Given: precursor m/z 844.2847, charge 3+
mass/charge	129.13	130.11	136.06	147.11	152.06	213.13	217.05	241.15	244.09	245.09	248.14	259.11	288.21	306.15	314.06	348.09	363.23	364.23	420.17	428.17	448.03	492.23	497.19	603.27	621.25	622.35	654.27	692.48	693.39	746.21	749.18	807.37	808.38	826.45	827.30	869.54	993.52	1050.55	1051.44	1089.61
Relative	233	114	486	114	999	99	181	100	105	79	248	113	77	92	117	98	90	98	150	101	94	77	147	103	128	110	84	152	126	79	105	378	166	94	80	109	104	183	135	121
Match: DES[Phospho]EDT[Phospho]KEEEEGGEGEEEDTK, near certain, 99%
Molecular formula: C91H141N23O57P2
Theoretical neutral mass: 2529.8317 Da
From protein: Neurofilament light polypeptide (Nefl, P08551)
Position in protein: 501-521
Species: Mus musculus
Observed mass: 2529.832 Da
Order not shown by the fragments: D1-E2, S3-E11, G13-E14, G15-E16
Ions assigned: 147.11 is y1, 248.14 is y2, 363.23 is y3, 492.23 is y4, 621.25 is y5, 807.37 is y7, 993.52 is y9, 497.19 is y9²⁺, 1050.55 is y10, 245.09 is b2, 129.13 is y1-H2O, 603.27 is y5-H2O, 314.06 is b3-H3PO4, 692.48 is b11-H3PO4²⁺, 749.18 is b13-H3PO4²⁺, 217.05 is a2, 808.38 is y7 isotope, 1051.44 is y10 isotope

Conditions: Organism(s): Mus musculus. The instrument used was Orbitrap Fusion Lumos. Low-resolution MS/MS; allow 0.5 m/z on fragment masses.